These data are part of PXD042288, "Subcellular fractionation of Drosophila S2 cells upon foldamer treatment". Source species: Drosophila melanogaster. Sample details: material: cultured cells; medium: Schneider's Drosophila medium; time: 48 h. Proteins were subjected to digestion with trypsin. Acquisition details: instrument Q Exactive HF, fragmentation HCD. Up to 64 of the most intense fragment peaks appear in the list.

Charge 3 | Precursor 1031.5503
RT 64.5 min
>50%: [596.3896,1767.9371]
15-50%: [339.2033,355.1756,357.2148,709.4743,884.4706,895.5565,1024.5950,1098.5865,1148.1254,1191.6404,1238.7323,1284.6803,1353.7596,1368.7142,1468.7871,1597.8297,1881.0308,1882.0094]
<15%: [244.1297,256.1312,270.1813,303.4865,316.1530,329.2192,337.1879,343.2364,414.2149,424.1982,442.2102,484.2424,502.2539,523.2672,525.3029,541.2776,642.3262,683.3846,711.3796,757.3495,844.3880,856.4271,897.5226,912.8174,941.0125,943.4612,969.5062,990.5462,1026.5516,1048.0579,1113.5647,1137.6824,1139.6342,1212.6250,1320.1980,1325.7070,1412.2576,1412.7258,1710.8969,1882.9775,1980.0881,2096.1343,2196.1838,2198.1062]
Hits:
1) LGVSPAWSVTDVIGLEDDTLEWIPRPVK, probability 0.99
Monoisotopic mass: 3091.6230 Da | Precursor error: +2.0 ppm | Protein: Ubiquitin carboxyl-terminal hydrolase (Uch, P35122) | Order taken from the database: L1-V3, P24-R25, P26-K28
Marked peaks:
y3 +PVK 343.2364
y5 +PR 596.3896
y6 +I 709.4743
y7 +W 895.5565
y8 +E 1024.5950
y9 +L 1137.6824
y10 +T 1238.7323
y11 +D 1353.7596
y12 +D 1468.7871
y13 +E 1597.8297
y14 +L 1710.8969
y15 +G 1767.9371
y15(2+) 884.4706
y16 +I 1881.0308
y16(2+) 941.0125
y17 +V 1980.0881
y17(2+) 990.5462
y18(2+) +D 1048.0579
y19 +T 2196.1838
y19(2+) 1098.5865
y20(2+) +V 1148.1254
y21(2+) +S 1191.6404
y22(2+) +W 1284.6803
y23(2+) +A 1320.1980
y24(2+) +P 1368.7142
y25(2+) +S 1412.2576
b3 +LGV 270.1813
b4 +S 357.2148
b6 +PA 525.3029
b7 +W 711.3796
b11 1113.5647
b12 +V 1212.6250
b13 +I 1325.7070
b21 2198.1062
b4-H2O 339.2033
a4 329.2192
internal-GVS 244.1297
internal-SPA 256.1312
internal-VTD 316.1530
internal-PAW 355.1756
internal-SPAW 442.2102
internal-PAWSV 541.2776
internal-PAWSVT 642.3262